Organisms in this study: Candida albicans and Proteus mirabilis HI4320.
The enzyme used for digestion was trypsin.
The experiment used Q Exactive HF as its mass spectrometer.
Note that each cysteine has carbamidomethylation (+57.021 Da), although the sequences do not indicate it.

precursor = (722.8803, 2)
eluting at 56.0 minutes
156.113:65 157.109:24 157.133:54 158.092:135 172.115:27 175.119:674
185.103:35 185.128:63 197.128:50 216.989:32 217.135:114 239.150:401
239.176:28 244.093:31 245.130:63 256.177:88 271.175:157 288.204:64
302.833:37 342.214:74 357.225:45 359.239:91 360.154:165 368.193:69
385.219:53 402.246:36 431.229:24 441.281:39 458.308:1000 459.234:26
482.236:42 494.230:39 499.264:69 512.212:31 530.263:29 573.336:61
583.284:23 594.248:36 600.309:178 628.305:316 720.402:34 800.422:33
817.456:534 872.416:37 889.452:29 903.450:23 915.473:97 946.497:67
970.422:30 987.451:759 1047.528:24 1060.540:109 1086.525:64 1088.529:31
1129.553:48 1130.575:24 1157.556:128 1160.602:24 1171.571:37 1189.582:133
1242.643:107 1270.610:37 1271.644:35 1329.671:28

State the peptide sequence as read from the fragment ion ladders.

The precursor sits at m/z 722.8803 with charge 2+, so the neutral mass is 1443.746 Da.

y ladder (C-terminus first), start = water + proton (19.018):
y1 175.119: +156.101 = R
y2 288.204: +113.085 = L/I
y3 359.239: +71.035 = A
y4 458.308: +99.069 = V
y5 573.336: +115.028 = D
y6 720.402: +147.066 = F
y7 817.456: +97.054 = P
y8 946.497: +129.041 = E
y9 1060.540: +114.043 = N
y10 1189.582: +129.042 = E
Whole peptide (MH+) minus the last y ion: 255.17 = perhaps R + V (order unknown)

Take a proton (1.007) as the start and read the b series from the N-terminus:
b2 256.177: +255.170 = perhaps R + V (order unknown)
b3 385.219: +129.042 = E
b4 499.264: +114.045 = N
b5 628.305: +129.041 = E
b(n) 987.451: +359.146 = a gap of unknown composition
b(n) 1086.525: +99.074 = V
b(n) 1157.556: +71.031 = A
Step from the last b ion to MH+ less water: 269.19 = perhaps L/I + R (order unknown)

The steps fix {255.170}ENEPFDVALR, where a mass stands for residues that they leave open. Any L could be I.

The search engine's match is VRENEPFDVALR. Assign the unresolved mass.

255.170 Da is VR, whose residues add up to 255.170.
Its calculated mass is 1443.747 Da, and the precursor gives 1443.746.

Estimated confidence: secure
Fragment ions:
157.109  y1-H2O
157.133  internal AL-CO
158.092  y1-NH3
175.119  y1
185.128  internal AL
217.135  internal PF-CO
239.150  b2-NH3
244.093  internal EN
245.130  internal PF
256.177  b2
271.175  y2-NH3
288.204  y2
342.214  y3-NH3
357.225  a3
359.239  y3
360.154  internal PFD
368.193  b3-NH3
385.219  b3
441.281  y4-NH3
458.308  y4
482.236  b4-NH3
494.230  b8++
499.264  b4
530.263  internal PFDVA
573.336  y5
600.309  a5
628.305  b5
720.402  y6
800.422  y7-NH3
817.456  y7
946.497  y8
970.422  b8-NH3
987.451  b8
1060.540  y9
1086.525  b9
1157.556  b10
1171.571  y10-H2O
1189.582  y10